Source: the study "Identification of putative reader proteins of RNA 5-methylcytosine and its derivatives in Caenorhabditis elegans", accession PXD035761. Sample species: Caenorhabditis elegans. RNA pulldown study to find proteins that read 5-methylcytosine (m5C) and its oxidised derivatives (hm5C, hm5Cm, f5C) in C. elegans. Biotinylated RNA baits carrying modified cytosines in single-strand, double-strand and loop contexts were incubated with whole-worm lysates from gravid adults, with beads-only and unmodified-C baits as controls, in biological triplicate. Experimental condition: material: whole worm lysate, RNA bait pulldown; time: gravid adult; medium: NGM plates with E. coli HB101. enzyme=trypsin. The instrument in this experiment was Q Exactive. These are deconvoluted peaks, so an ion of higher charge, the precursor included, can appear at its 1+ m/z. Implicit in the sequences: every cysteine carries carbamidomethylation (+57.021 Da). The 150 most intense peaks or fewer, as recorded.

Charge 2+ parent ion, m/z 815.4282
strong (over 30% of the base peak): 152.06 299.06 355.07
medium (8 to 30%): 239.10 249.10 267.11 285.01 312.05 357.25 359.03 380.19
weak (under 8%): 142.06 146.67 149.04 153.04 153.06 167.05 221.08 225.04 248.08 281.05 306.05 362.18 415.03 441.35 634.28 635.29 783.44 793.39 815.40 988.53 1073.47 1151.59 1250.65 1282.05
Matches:
#1 EHIVYNESSTLPLK (90%)
Precursor error: +0.5 ppm; Intensity explained: 20%; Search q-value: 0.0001; Protein match: THO complex subunit 2 (thoc-2, Q18033); Position in protein: 732-745; Organism: Caenorhabditis elegans
Ion assignments:
m/z 249.10: b2-H2O
m/z 267.11: b2
m/z 357.25: y3
m/z 362.18: b3-H2O
m/z 380.19: b3
m/z 988.53: y9
m/z 1151.59: y10
m/z 1250.65: y11